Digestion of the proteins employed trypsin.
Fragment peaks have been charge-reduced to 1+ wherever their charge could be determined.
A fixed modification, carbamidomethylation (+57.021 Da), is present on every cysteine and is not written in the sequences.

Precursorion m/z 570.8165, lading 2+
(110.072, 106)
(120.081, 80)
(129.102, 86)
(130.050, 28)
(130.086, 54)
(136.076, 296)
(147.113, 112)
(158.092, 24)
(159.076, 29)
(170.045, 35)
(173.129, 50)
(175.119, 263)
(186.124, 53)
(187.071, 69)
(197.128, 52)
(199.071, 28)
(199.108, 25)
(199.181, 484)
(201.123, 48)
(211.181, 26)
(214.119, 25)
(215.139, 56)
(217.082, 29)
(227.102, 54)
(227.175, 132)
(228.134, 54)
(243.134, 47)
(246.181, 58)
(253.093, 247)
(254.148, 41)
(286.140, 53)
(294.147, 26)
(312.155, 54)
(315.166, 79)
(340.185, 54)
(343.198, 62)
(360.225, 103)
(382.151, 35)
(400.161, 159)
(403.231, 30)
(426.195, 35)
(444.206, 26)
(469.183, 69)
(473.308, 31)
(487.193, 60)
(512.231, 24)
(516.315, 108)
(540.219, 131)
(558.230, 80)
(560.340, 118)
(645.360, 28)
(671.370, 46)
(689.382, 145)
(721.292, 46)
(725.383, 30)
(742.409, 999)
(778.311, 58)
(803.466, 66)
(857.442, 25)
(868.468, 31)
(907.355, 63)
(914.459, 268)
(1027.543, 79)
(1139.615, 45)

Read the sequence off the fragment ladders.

Precursor at m/z 570.8165 and 2+, hence neutral mass 1139.618 Da.

Beginning at water plus a proton (19.018), read the y ions from the C-terminus:
y1 175.119: +156.101 = R
y3 403.231: +228.112 = a gap (could be D + L/I, or E + V, or M + P, in either order)
y4 516.315: +113.084 = L/I
y5 645.360: +129.045 = E
y6 742.409: +97.049 = P
y7 857.442: +115.033 = D
y8 914.459: +57.017 = G
y9 1027.543: +113.084 = L/I
MH+ - last y ion: 113.08 = L/I

So far the sequence reads LLGDPEL[gap 228.112]R, with masses in place of the unread parts. Read L as L or I.

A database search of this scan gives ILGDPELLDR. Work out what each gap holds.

228.112 = LD (calculated 228.111)
Total: 1139.619 Da calculated, 1139.618 Da from the precursor.

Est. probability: 99%
Ion assignments: 158.092: y1-17 | 175.119: y1 | 199.108: internal PE-28 | 199.181: a2 | 215.139: internal EL-28 | 227.102: internal PE | 227.175: b2 | 243.134: internal EL | 286.140: internal LGD | 340.185: internal PEL | 403.231: y3 | 516.315: y4 | 645.360: y5 | 725.383: y6-17 | 742.409: y6 | 857.442: y7 | 914.459: y8 | 1027.543: y9